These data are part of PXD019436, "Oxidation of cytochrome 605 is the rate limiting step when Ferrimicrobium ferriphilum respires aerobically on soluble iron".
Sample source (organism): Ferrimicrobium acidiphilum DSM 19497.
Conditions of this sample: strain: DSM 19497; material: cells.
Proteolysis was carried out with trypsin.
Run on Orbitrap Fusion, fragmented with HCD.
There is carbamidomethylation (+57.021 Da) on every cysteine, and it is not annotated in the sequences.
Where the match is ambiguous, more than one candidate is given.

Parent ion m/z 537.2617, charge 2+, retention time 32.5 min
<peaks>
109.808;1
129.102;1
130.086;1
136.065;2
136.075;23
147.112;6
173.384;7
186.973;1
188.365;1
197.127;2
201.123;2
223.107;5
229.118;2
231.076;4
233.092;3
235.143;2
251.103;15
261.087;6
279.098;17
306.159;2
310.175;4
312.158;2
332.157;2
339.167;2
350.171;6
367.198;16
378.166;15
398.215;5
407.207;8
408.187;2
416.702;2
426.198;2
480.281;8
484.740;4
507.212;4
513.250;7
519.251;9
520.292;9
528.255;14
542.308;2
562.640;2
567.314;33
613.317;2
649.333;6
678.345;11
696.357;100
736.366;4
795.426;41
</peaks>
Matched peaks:
  147.112 y1
  310.175 y2
  367.198 y3
  480.281 y4
  567.314 y5
  696.357 y6
  795.426 y7
  398.215 y7^2+
  279.098 b2
  378.166 b3
  507.212 b4
  129.102 y1-H2O
  130.086 y1-NH3
  678.345 y6-H2O
  261.087 b2-H2O
  251.103 a2
  350.171 a3
  528.255 parent-H2O^2+
  201.123 int. SI
  229.118 int. VE
  136.075 imm(Y)
Best candidate: [Formyl]-SYVESIGYK
Chance of being right: 85%
Alternatives: -
Chemical formula: C49H72N10O17
Monoisotopic mass: 1072.5077 Da
Explained intensity: 78%
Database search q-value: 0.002
Source protein: Periplasmic oligopeptide-binding protein (oppA, A0A0D8FXN5)
Observed mass: 1072.509 Da
Order taken from the database: S1-Y2